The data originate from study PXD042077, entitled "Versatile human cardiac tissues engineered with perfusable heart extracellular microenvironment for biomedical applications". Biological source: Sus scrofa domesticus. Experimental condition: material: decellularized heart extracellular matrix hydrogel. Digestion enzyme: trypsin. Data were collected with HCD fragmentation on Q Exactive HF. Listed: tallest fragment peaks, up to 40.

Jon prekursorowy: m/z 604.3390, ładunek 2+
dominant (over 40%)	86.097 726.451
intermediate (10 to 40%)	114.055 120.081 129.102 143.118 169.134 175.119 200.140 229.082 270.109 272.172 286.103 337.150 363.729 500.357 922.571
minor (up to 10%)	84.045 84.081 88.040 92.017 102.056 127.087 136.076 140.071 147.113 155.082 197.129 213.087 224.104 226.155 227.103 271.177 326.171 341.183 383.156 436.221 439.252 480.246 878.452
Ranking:
  [+42.0106]-ADGPVPEVLLR: 99%
PTMs: acetylation on the N-terminus
Elemental formula: C54H90N14O17
Calculated monoisotopic mass: 1206.6608 Da
Bond coverage: 7 of 10
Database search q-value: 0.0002
Residues whose order the peaks leave open: P6-E7, V8-L10
Assignments: 84.045 Imm-E-H2O, 86.097 Imm-L/I, 88.040 Imm-D, 102.056 Imm-E, 114.055 b1+, 127.087 int(GP-CO), 155.082 int(GP), 169.134 int(PV-CO), 175.119 y1+, 197.129 int(PV), 227.103 int(PE), 229.082 b2+, 270.109 int(DGP), 271.177 y2-NH3+, 286.103 b3+, 326.171 int(VPE), 363.729 y6++, 383.156 b4+, 439.252 int(PEVL), 500.357 y4+, 726.451 y6+, 922.571 y8+